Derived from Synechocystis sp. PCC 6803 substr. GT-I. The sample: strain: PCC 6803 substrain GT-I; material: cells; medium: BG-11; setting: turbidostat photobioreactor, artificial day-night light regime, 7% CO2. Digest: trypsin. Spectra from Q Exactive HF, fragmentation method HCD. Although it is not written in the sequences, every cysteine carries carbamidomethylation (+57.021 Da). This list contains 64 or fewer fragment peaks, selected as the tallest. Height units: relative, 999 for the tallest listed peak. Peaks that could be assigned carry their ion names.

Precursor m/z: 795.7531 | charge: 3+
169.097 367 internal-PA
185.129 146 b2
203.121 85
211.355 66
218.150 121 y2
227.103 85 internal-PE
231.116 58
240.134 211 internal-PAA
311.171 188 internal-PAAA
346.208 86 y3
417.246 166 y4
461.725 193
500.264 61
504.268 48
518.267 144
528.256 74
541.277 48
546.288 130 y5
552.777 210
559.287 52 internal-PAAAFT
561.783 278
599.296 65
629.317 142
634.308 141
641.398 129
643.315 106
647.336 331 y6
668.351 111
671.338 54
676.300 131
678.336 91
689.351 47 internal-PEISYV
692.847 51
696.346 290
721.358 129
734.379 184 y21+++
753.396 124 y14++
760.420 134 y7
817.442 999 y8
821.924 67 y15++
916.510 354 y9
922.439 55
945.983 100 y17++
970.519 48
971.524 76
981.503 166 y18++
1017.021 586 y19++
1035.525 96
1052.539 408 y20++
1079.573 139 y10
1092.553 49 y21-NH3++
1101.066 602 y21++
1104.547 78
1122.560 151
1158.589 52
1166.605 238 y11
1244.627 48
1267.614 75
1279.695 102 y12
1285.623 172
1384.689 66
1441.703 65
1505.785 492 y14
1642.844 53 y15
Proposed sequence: AIPAAAFTHPEISYVGLTEAQAK (prob. 99%)
Modifications: none; Chemical formula: C109H169N27O33; Theoretical neutral mass: 2384.2376 Da; Matched intensity: 65%; Bonds covered: 18 of 22; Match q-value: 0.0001; Organism: Synechocystis sp.; Observed mass: 2384.237 Da; Residues whose order the peaks leave open: A1-I2, F7-T8, P10-E11, A22-K23